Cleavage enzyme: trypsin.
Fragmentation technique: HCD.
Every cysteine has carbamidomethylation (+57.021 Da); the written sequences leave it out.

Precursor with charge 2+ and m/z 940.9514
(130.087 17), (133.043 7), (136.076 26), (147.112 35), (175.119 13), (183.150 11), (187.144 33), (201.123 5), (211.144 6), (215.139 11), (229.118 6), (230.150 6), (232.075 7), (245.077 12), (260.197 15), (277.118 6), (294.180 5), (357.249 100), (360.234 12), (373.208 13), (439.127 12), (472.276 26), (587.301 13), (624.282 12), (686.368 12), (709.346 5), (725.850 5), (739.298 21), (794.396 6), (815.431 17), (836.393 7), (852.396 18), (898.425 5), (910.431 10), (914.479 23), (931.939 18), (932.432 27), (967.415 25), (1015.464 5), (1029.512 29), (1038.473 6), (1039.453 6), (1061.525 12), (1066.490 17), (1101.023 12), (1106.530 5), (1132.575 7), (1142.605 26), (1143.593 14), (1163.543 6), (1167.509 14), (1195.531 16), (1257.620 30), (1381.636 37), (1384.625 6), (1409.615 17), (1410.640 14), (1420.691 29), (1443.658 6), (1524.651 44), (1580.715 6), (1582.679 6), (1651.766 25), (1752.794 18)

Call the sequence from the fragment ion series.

At charge 2+, a precursor m/z of 940.9514 gives a neutral mass of 1879.888 Da.

y-ion series, C-terminus onward, starting at 19.018 (water plus a proton):
y1 147.112: +128.094 = K
y2 260.197: +113.085 = L/I
y3 357.249: +97.052 = P
y4 472.276: +115.027 = D
y5 587.301: +115.025 = D
y6 686.368: +99.067 = V
y8 914.479: +228.111 = a gap that fits D + L/I, or E + V, or M + P (order open)
y9 1029.512: +115.033 = D
y10 1142.605: +113.093 = L/I
y11 1257.620: +115.015 = D
y12 1420.691: +163.071 = Y
y13 1580.715: +160.024 = C(+57.02)
y14 1651.766: +71.051 = A
What is left from the last y ion to MH+: 229.13 = a gap that fits K + T (order open)

We read the b series from the N-terminus, starting from a proton (1.007):
b2 230.150: +229.143 = a gap that fits K + T (order open)
b(n) 624.282: +394.132 = residues left unassigned
b(n) 739.298: +115.016 = D
b(n) 852.396: +113.098 = L/I
b(n) 967.415: +115.019 = D
b(n) 1066.490: +99.075 = V
b(n) 1195.531: +129.041 = E
b(n) 1409.615: +214.084 = a gap that fits D + V (order open)
b(n) 1524.651: +115.036 = D
Step from the final b ion to the whole peptide (MH+ - H2O): 338.23 = residues left unassigned

Sequence with mass gaps: <gap 229.143>ACYDLDVEVDDPLK. Leu and Ile weigh the same, so both are written L.

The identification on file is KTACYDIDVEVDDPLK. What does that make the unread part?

- KT: calculated 229.143, observed 229.143
Its calculated mass is 1879.887 Da, and the precursor gives 1879.888.

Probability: 99%
Explained peaks:
147.112,y1
260.197,y2
357.249,y3
472.276,y4
587.301,y5
686.368,y6
914.479,y8
1029.512,y9
1142.605,y10
1257.620,y11
1420.691,y12
1580.715,y13
1651.766,y14
1752.794,y15
230.150,b2
624.282,b5
739.298,b6
852.396,b7
967.415,b8
1066.490,b9
1195.531,b10
1409.615,b12
1524.651,b13
130.087,y1-NH3
1381.636,a12
931.939,p-H2O 2+
932.432,p-NH3 2+
183.150,internal PL-CO
201.123,internal DI-CO
211.144,internal PL
229.118,internal DI
232.075,internal AC
439.127,internal CYD
133.043,Imm-C(cam)
136.076,Imm-Y